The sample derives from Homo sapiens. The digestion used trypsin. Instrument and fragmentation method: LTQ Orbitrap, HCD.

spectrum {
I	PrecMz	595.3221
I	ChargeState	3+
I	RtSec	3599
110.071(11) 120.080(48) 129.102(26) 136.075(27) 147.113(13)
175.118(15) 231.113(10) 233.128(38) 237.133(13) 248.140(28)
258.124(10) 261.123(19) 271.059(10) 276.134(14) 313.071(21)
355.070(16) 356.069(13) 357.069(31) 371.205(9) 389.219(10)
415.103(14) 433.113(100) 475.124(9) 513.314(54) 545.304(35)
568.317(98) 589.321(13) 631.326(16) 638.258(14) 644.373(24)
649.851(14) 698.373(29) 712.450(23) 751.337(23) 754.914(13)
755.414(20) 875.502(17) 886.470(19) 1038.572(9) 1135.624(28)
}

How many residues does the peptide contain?
Its length is 15 residues.

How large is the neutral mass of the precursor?
1782.944 Da, found by subtracting 1.00728 from the m/z and multiplying the difference by 3.

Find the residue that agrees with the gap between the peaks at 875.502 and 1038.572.
They sit 163.070 apart, and that matches tyrosine (Y) (residue mass 163.063).

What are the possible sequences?
QFLPYPYYAKPAAVR
ID confidence: 99%

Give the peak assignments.
120.08 is immonium F, 136.08 is immonium Y, 175.12 is y1, 233.13 is internal PY-CO, 248.14 is a2, 258.12 is b2-H2O, 261.12 is internal PY, 276.13 is b2, 371.21 is b3-H2O, 389.22 is b3, 513.31 is y5, 568.32 is y10^2, 589.32 is parent-H2O^3, 631.33 is b5-H2O, 649.85 is y11^2, 698.37 is y12^2, 712.45 is y7, 754.91 is y13^2, 755.41 is y13^2 isotope, 875.50 is y8, 1038.57 is y9, 1135.62 is y10

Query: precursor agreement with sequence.
The calculated m/z equals 595.3225; accordingly, the error equals -0.7 ppm.

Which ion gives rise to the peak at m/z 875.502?
That peak, m/z 875.502, is y8: the last 8 residues (YAKPAAVR), charge 1+.

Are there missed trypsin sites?
Missed cleavages: none.